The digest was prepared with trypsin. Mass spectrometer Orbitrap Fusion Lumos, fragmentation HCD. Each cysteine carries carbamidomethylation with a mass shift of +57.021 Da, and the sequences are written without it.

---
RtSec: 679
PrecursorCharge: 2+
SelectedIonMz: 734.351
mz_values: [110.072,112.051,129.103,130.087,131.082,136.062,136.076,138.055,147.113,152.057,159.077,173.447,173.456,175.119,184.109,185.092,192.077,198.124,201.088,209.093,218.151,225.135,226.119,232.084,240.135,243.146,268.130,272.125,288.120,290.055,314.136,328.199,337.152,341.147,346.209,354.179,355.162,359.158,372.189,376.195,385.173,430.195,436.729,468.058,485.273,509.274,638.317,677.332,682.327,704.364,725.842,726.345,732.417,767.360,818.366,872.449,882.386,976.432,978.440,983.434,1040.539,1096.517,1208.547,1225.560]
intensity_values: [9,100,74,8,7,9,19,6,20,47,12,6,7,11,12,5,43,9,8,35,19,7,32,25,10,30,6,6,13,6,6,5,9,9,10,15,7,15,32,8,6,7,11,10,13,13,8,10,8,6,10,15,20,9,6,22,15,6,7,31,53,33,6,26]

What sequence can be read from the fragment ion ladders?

Precursor m/z 734.351 at 2+ works out to 1466.687 Da neutral mass.

y series, read from the C-terminus, beginning at water plus a proton (19.018):
y1 147.113: +128.095 = K
y2 218.151: +71.038 = A
y3 346.209: +128.058 = Q
y4 509.274: +163.065 = Y
y5 638.317: +129.043 = E
y6 767.360: +129.043 = E
y7 882.386: +115.026 = D
y8 983.434: +101.048 = T
y9 1096.517: +113.083 = L/I
y10 1225.560: +129.043 = E
End of the y ladder to MH+: 242.13 = a gap, perhaps E + L/I, or K + N

b-ion series, N-terminus onward, starting at 1.007 (a proton):
b2 243.146: +242.139 = a gap, perhaps E + L/I, or K + N
b3 372.189: +129.043 = E
b4 485.273: +113.084 = L/I

Partial sequence: [242.139 Da]ELTDEEYQAK. L is written for L/I.

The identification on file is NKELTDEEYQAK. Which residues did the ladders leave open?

242.139 Da is NK, whose residues add up to 242.138.
Peptide mass: 1466.689 Da (calculated).

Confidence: 99%
What each peak is: 147.113 is y1 +K, 218.151 is y2 +A, 346.209 is y3 +Q, 509.274 is y4 +Y, 638.317 is y5 +E, 767.360 is y6 +E, 882.386 is y7 +D, 983.434 is y8 +T, 1096.517 is y9 +L, 1225.560 is y10 +E, 677.332 is y11++ +K, 243.146 is b2 +NK, 372.189 is b3 +E, 485.273 is b4 +L, 129.103 is y1-H2O, 130.087 is y1-NH3, 328.199 is y3-H2O, 225.135 is b2-H2O, 226.119 is b2-NH3, 354.179 is b3-H2O, 355.162 is b3-NH3, 725.842 is parent-NH3++, 136.076 is immonium Y, 726.345 is parent-NH3++ isotope